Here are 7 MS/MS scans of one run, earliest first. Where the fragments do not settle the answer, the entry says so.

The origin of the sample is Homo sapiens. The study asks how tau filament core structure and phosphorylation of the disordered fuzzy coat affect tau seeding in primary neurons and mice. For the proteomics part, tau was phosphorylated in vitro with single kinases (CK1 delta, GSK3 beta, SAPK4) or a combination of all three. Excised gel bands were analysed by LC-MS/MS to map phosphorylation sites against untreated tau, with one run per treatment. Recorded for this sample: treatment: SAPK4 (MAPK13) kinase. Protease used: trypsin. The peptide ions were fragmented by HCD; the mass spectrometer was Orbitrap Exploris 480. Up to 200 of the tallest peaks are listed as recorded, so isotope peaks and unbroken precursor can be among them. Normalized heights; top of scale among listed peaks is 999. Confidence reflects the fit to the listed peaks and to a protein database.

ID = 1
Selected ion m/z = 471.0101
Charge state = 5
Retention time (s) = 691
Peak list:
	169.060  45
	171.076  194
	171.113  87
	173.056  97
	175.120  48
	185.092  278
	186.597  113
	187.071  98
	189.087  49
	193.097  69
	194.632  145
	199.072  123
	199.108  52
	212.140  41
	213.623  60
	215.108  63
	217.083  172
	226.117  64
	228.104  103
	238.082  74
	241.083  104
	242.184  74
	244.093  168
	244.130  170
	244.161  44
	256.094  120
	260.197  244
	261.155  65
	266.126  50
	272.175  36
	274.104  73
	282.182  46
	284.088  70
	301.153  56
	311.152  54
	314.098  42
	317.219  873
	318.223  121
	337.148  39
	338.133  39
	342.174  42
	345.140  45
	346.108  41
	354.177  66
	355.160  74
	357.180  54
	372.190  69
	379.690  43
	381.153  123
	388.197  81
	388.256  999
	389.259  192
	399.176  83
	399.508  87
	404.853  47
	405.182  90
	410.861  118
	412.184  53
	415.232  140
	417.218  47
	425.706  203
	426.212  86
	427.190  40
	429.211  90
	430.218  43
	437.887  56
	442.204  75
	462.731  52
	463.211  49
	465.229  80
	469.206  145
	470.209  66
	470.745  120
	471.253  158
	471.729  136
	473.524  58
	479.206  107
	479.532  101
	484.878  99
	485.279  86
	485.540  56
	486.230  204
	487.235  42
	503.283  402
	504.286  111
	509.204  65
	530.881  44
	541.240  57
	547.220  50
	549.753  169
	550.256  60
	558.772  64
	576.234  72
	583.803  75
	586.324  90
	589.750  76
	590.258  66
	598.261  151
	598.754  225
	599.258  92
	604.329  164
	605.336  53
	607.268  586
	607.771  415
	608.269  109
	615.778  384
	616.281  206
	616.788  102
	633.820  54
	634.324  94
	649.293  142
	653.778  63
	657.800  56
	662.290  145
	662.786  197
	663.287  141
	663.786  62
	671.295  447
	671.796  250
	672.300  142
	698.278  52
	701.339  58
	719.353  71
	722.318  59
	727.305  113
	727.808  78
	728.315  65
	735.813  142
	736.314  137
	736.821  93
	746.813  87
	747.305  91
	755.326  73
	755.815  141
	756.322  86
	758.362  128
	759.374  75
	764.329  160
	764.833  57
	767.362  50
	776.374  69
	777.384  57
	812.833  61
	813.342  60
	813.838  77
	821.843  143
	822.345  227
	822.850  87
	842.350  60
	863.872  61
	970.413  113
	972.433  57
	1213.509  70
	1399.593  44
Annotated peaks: none made
Call: unassigned
Precursor neutral mass: 2350.014 Da

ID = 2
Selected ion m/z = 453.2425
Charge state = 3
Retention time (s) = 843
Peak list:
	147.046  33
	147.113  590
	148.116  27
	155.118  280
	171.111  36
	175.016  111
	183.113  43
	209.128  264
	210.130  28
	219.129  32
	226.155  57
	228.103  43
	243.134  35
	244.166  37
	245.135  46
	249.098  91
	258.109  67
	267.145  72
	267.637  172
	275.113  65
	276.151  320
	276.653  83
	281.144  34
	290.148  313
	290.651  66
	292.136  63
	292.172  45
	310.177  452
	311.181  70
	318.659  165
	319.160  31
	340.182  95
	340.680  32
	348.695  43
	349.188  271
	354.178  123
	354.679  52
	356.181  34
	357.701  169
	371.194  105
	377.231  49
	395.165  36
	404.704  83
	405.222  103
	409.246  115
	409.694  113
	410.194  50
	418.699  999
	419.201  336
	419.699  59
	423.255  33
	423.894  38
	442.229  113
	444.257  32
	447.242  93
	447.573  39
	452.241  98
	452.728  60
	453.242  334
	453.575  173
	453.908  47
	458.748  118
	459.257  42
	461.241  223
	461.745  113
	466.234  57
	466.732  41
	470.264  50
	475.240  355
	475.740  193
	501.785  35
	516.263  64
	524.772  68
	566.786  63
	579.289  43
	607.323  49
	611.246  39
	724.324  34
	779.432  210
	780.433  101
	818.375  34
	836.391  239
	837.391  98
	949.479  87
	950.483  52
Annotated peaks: 147.11 y_1; 148.12 y_1 M+1; 209.13 b_2-17; 210.13 b_2-17 M+1; 226.16 b_2; 243.13 internal-EI; 258.11 internal-GAE; 281.14 b_5-18^2; 290.15 b_5^2; 290.65 b_5^2 M+1; 310.18 y_2; 311.18 y_2 M+1; 318.66 b_6^2; 319.16 b_6^2 M+1; 354.18 b_7^2; 354.68 b_7^2 M+1; 371.19 internal-GAEI; 395.17 internal-HGAE; 409.25 y_3; 409.69 b_8-18^2; 410.19 b_8-18^2 M+1; 418.70 b_8^2; 419.20 b_8^2 M+1; 419.70 b_8^2 M+2; 442.23 b_4; 447.24 precursor-18^3; 447.57 precursor-18^3 M+1; 453.24 precursor^3; 453.58 precursor^3 M+1; 453.91 precursor^3 M+2; 458.75 y_8^2; 466.23 b_9-18^2; 466.73 b_9-18^2 M+1; 475.24 b_9^2; 475.74 b_9^2 M+1; 516.26 y_9^2; 524.77 b_10^2; 566.79 y_10^2; 579.29 b_5; 779.43 y_7; 780.43 y_7 M+1; 818.38 b_8-18; 836.39 b_8; 837.39 b_8 M+1; 949.48 b_9; 950.48 b_9 M+1
Call: [+26.0157]-AKTDHGAEIVYK
Reliability: fairly high
Modifications: an acetaldehyde adduct on the N-terminus
Error: +1.4 ppm
Protein: Microtubule-associated protein tau (MAPT, P10636)
Precursor neutral mass: 1356.706 Da

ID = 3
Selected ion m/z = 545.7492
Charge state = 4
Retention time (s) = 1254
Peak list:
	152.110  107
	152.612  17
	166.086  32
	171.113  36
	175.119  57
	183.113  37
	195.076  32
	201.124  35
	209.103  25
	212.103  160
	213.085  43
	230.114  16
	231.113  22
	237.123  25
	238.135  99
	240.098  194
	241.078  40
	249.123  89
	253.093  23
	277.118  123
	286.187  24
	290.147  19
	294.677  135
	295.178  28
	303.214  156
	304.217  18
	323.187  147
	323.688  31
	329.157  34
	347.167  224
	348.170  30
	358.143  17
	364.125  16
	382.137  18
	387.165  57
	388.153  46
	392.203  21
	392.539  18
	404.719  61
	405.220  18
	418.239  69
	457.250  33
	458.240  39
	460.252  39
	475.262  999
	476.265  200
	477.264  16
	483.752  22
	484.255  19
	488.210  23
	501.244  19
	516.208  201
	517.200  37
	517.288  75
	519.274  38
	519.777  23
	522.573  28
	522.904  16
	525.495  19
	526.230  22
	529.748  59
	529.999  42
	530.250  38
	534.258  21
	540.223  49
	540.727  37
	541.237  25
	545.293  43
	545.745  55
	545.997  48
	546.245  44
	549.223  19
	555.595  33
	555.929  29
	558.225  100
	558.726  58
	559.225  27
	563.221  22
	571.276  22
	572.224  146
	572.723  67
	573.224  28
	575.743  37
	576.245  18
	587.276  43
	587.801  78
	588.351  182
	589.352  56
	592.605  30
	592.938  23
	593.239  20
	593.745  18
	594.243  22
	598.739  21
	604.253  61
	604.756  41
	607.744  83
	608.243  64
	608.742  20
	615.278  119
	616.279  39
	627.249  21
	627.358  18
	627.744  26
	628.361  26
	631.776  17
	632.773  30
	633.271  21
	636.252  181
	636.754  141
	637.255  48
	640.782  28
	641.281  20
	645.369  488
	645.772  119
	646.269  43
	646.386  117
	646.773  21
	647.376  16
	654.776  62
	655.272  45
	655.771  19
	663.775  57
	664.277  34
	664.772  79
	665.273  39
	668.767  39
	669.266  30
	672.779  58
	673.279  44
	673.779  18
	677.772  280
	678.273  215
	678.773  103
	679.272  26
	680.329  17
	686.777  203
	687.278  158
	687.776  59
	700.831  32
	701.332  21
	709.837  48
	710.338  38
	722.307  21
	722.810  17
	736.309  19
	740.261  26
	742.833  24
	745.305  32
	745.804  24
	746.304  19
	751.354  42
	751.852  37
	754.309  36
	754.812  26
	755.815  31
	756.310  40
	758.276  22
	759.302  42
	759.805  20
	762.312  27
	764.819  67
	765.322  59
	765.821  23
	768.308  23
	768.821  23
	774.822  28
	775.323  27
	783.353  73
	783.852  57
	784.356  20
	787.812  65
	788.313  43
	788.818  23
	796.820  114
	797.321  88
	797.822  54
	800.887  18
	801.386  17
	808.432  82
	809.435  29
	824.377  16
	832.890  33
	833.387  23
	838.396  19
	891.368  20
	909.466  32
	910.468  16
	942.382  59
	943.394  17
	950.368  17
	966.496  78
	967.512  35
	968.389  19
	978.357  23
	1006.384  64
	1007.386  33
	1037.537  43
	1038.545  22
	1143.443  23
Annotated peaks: 152.11 y_2^2; 152.61 y_2^2 M+1; 171.11 internal-GL; 209.10 internal-HA; 230.11 a_2; 238.14 y_4^2; 240.10 b_2-18; 249.12 internal-EF-28; 253.09 internal-DH; 277.12 internal-EF; 286.19 y_2-17; 294.68 y_5^2; 295.18 y_5^2 M+1; 303.21 y_2; 304.22 y_2 M+1; 323.19 y_6^2; 323.69 y_6^2 M+1; 329.16 internal-GDR; 358.14 internal-E[-18.0106]VM[+15.9949]; 364.13 internal-EDH-18; 382.14 internal-EDH; 387.17 b_3-18; 388.15 b_3-17; 392.20 y_11^3; 392.54 y_11^3 M+1; 404.72 y_7^2; 405.22 y_7^2 M+1; 418.24 y_3; 457.25 y_4-18; 458.24 y_4-17; 475.26 y_4; 476.27 y_4 M+1; 477.26 y_4 M+2; 483.75 y_9^2; 484.26 y_9^2 M+1; 488.21 a_4; 516.21 b_4; 519.27 y_10^2; 519.78 y_10^2 M+1; 522.57 y_14^3; 522.90 y_14^3 M+1; 529.75 precursor-64^4; 530.00 precursor-64^4 M+1; 530.25 precursor-64^4 M+2; 545.75 precursor^4; 546.00 precursor^4 M+1; 546.25 precursor^4 M+2; 555.60 y_15^3; 555.93 y_15^3 M+1; 563.22 b_9-18^2; 572.22 b_9^2; 572.72 b_9^2 M+1; 573.22 b_9^2 M+2; 587.80 y_11^2; 588.35 y_5; 589.35 y_5 M+1; 592.61 y_16^3; 592.94 y_16^3 M+1; 598.74 b_10-18^2; 607.74 b_10^2; 608.24 b_10^2 M+1; 608.74 b_10^2 M+2; 615.28 b_5; 616.28 b_5 M+1; 627.25 b_11-18^2; 627.36 y_6-18; 627.74 b_11-17^2; 636.25 b_11^2; 636.75 b_11^2 M+1; 637.26 b_11^2 M+2; 645.37 y_6; 677.77 b_12-18^2; 678.27 b_12-18^2 M+1; 678.77 b_12-18^2 M+2; 679.27 b_12-18^2 M+3; 686.78 b_12^2; 687.28 b_12^2 M+1; 687.78 b_12^2 M+2; 700.83 y_13-18^2; 701.33 y_13-18^2 M+1; 709.84 y_13^2; 710.34 y_13^2 M+1; 751.35 y_14-64^2; 751.85 y_14-64^2 M+1; 759.30 b_13-18^2; 759.81 b_13-18^2 M+1; 762.31 b_6; 768.31 b_13^2; 783.35 y_14^2; 783.85 y_14^2 M+1; 784.36 y_14^2 M+2; 787.81 b_14-18^2; 788.31 b_14-18^2 M+1; 788.82 b_14-18^2 M+2; 796.82 b_14^2; 797.32 b_14^2 M+1; 797.82 b_14^2 M+2; 800.89 y_15-64^2; 801.39 y_15-64^2 M+1; 808.43 y_7; 809.44 y_7 M+1; 824.38 y_15-17^2; 832.89 y_15^2; 833.39 y_15^2 M+1; 942.38 b_8-64; 966.50 y_9; 1006.38 b_8; 1007.39 b_8 M+1; 1037.54 y_10; 1038.55 y_10 M+1; 1143.44 b_9
Call: QEFE[-18.0106]VM[+15.9949]EDHAGTYGLGDRK
Reliability: medium
Alternative assignments: QE[-18.0106]FEVM[+15.9949]EDHAGTYGLGDRK - very low
Protein: Microtubule-associated protein tau (MAPT, P10636)
Precursor neutral mass: 2178.968 Da

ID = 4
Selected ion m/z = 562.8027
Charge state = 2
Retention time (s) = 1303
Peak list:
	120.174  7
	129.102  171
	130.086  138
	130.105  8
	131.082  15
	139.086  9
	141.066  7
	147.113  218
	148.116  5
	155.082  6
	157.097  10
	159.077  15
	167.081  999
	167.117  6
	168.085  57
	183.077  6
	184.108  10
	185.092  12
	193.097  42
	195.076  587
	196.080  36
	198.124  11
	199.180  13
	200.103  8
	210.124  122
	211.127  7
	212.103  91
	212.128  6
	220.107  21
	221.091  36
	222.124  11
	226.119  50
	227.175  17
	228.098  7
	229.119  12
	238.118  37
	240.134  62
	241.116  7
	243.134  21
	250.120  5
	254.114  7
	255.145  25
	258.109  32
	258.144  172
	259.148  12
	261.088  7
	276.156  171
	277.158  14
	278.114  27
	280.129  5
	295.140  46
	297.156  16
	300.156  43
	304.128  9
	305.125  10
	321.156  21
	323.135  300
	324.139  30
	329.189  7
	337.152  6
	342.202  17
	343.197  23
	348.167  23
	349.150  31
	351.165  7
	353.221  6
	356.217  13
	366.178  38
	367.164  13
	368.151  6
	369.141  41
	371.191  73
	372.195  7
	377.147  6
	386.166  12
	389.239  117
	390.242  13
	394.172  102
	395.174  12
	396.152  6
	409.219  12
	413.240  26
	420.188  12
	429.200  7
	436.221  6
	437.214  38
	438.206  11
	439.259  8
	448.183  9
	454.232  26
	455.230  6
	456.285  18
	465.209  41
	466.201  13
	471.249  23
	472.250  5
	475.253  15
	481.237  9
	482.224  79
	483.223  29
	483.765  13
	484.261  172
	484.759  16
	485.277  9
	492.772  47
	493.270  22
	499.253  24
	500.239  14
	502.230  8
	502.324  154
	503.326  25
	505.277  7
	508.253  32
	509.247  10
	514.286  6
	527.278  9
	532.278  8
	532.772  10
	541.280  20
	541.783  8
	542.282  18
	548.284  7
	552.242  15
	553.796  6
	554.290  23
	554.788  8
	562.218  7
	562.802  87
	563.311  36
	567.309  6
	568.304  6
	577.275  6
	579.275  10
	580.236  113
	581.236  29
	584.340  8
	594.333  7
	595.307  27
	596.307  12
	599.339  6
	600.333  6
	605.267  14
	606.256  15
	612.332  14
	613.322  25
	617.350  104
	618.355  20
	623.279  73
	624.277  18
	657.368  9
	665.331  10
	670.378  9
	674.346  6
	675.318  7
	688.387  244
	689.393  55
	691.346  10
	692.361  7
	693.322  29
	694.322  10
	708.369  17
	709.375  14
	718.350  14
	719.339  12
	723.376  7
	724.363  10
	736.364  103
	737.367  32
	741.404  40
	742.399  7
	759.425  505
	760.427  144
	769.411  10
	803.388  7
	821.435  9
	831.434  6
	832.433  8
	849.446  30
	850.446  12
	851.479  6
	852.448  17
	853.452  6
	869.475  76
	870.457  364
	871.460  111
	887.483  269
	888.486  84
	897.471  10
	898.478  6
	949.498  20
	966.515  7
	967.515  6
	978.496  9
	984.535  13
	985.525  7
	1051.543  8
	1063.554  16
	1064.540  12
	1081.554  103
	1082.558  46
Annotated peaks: 129.10 y_1-18; 130.09 y_1-17; 130.11 y_1-18 M+1; 139.09 internal-S[-18.0106]P-28; 141.07 b_2; 147.11 y_1; 148.12 y_1 M+1; 167.08 internal-S[-18.0106]P; 168.09 internal-S[-18.0106]P M+1; 198.12 internal-PQ-28; 199.18 internal-LL-28; 200.10 internal-QA; 210.12 a_3; 211.13 a_3 M+1; 220.11 b_3-18; 226.12 internal-PQ; 227.18 internal-LL; 229.12 internal-DL; 238.12 b_3; 243.13 internal-LE; 258.11 internal-AAD; 258.14 y_2-18; 259.15 y_2-18 M+1; 276.16 y_2; 277.16 y_2 M+1; 295.14 internal-S[-18.0106]PQ; 297.16 internal-PQA; 300.16 internal-ADL; 342.20 internal-DLL; 348.17 b_4-18; 349.15 b_4-17; 356.22 internal-LLE; 366.18 b_4; 371.19 internal-AADL; 372.20 internal-AADL M+1; 386.17 internal-QAAD; 389.24 y_3; 390.24 y_3 M+1; 409.22 a_5; 413.24 internal-ADLL; 420.19 b_5-17; 437.21 b_5; 483.22 internal-PQAAD; 483.77 y_9-18^2; 484.26 y_9-17^2; 484.76 y_9-17^2 M+1; 492.77 y_9^2; 493.27 y_9^2 M+1; 502.32 y_4; 503.33 y_4 M+1; 508.25 b_6; 527.28 y_10^2; 553.80 precursor-18^2; 554.29 precursor-17^2; 554.79 precursor-17^2 M+1; 562.80 precursor^2; 596.31 internal-PQAADL; 599.34 y_5-18; 605.27 b_7-18; 606.26 b_7-17; 617.35 y_5; 618.36 y_5 M+1; 623.28 b_7; 624.28 b_7 M+1; 670.38 y_6-18; 688.39 y_6; 689.39 y_6 M+1; 708.37 a_8; 709.38 a_8 M+1; 718.35 b_8-18; 719.34 b_8-17; 736.36 b_8; 737.37 b_8 M+1; 759.43 y_7; 760.43 y_7 M+1; 831.43 b_9-18; 849.45 b_9; 850.45 b_9 M+1; 869.48 y_8-18; 870.46 y_8-17; 871.46 y_8-17 M+1; 887.48 y_8; 888.49 y_8 M+1; 978.50 b_10; 984.54 y_9
Call: AS[-18.0106]PQAADLLEK
Reliability: fairly high
Modifications: dehydration on S2
Error: +3.1 ppm
Protein: Mitogen-activated protein kinase 13 (MAPK13, O15264)
Precursor neutral mass: 1123.591 Da

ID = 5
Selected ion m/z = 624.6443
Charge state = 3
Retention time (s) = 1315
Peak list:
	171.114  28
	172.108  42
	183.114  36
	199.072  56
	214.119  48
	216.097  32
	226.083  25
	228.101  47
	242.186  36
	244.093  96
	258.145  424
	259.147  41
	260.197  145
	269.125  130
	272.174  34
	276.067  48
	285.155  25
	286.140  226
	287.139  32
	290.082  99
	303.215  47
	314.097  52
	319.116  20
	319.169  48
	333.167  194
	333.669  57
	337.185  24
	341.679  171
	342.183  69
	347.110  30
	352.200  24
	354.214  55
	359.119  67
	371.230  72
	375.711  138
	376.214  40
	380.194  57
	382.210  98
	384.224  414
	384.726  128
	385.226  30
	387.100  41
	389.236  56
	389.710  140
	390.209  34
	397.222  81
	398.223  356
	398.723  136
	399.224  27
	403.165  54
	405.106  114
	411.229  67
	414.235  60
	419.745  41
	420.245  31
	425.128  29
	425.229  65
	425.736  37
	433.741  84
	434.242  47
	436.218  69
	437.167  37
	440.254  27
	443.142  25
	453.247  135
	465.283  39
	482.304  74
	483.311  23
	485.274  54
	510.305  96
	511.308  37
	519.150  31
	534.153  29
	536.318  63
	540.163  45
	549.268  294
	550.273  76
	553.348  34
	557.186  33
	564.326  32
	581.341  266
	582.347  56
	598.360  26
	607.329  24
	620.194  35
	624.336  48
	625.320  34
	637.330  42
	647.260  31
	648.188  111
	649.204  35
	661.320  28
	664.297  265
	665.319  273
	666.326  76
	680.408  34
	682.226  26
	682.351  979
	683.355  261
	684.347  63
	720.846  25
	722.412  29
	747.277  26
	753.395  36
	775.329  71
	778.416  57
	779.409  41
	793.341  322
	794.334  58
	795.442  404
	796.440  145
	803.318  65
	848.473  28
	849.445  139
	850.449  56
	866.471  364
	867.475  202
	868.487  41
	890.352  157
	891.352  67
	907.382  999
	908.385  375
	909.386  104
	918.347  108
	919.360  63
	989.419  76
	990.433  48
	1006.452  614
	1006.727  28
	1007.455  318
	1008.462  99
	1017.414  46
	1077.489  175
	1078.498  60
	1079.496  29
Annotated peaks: 171.11 internal-AV; 214.12 internal-VN; 216.10 internal-NE-28; 226.08 internal-NE-18; 242.19 y_2-18; 244.09 internal-NE; 258.15 a_2; 259.15 a_2 M+1; 260.20 y_2; 269.13 internal-PGN; 276.07 internal-DC[+57.0215]; 285.16 internal-GNL; 286.14 b_2; 290.08 internal-C[+57.0215]E; 333.17 b_6-17^2; 333.67 b_6-17^2 M+1; 341.68 b_6^2; 342.18 b_6^2 M+1; 359.12 internal-NED; 371.23 y_3-18; 382.21 internal-PGNL; 387.10 internal-EDC[+57.0215]-18; 389.24 y_3; 389.71 b_7-17^2; 390.21 b_7-17^2 M+1; 397.22 internal-KPGN; 398.22 b_7^2; 398.72 b_7^2 M+1; 399.22 b_7^2 M+2; 403.17 internal-C[+57.0215]EL; 405.11 internal-EDC[+57.0215]; 414.24 b_3; 425.23 b_8-17^2; 433.74 b_8^2; 434.24 b_8^2 M+1; 453.25 internal-PGNLA; 519.15 internal-NEDC[+57.0215]; 534.15 internal-EDC[+57.0215]E; 549.27 y_4; 550.27 y_4 M+1; 664.30 y_5; 665.32 b_6-17; 666.33 b_6-17 M+1; 682.35 b_6; 683.36 b_6 M+1; 720.85 y_13-18^2; 775.33 y_6-18; 778.42 b_7-17; 793.34 y_6; 795.44 b_7; 796.44 b_7 M+1; 849.45 b_8-17; 850.45 b_8-17 M+1; 866.47 b_8; 867.48 b_8 M+1; 890.35 y_7-17; 891.35 y_7-17 M+1; 907.38 y_7; 908.39 y_7 M+1; 909.39 y_7 M+2; 989.42 y_8-17; 1006.45 y_8; 1007.46 y_8 M+1; 1008.46 y_8 M+2; 1077.49 y_9; 1078.50 y_9 M+1; 1079.50 y_9 M+2
Call: D[+57.0215]LKPGNLAVNEDC[+57.0215]ELK
Reliability: low
Alternative assignments: [+57.0215]-DLKPGNLAVNEDC[+57.0215]ELK - very low
Precursor neutral mass: 1870.911 Da

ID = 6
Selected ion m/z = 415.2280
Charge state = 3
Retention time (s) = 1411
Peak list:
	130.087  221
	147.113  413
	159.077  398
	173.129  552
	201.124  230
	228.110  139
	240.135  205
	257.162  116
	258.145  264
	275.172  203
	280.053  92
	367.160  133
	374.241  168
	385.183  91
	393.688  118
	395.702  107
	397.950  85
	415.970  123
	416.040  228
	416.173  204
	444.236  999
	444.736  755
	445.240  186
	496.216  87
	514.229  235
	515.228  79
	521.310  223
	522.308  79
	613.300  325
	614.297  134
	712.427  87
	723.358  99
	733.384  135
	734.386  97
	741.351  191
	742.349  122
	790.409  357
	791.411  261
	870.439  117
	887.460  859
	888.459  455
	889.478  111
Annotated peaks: 130.09 y_1-17; 147.11 y_1; 159.08 internal-TG; 173.13 a_2; 201.12 b_2; 240.14 b_3-18; 257.16 y_2-18; 258.15 b_3; 275.17 y_2; 367.16 internal-PGT[-18.0106]E; 374.24 y_3; 444.24 y_8^2; 444.74 y_8^2 M+1; 445.24 y_8^2 M+2; 514.23 internal-PGT[-18.0106]EF; 521.31 y_4; 522.31 y_4 M+1; 613.30 internal-PGT[-18.0106]EFV; 733.38 y_6; 734.39 y_6 M+1; 790.41 y_7; 791.41 y_7 M+1; 870.44 b_9; 887.46 y_8; 888.46 y_8 M+1
Call: VTGVPGT[-18.0106]EFVQK
Reliability: low
Alternative assignments: VTGVPGTE[-18.0106]FVQK - low
Protein: Mitogen-activated protein kinase 13 (MAPK13, O15264)
Precursor neutral mass: 1242.662 Da

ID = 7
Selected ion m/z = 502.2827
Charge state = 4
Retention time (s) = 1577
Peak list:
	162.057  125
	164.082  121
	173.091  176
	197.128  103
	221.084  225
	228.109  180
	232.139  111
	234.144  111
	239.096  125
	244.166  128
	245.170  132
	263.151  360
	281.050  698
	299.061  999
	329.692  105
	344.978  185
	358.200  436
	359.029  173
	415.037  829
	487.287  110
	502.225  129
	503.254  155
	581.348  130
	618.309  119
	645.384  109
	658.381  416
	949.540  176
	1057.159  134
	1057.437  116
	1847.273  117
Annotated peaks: 164.08 b_1; 234.14 y_2; 263.15 b_2; 329.69 y_6^2; 581.35 y_10^2; 618.31 b_7; 645.38 y_11^2; 658.38 y_6; 949.54 y_8
Call: [+26.0157]-HVPGGGSVQIVYKPVDLSK
Reliability: very low
Precursor neutral mass: 2005.102 Da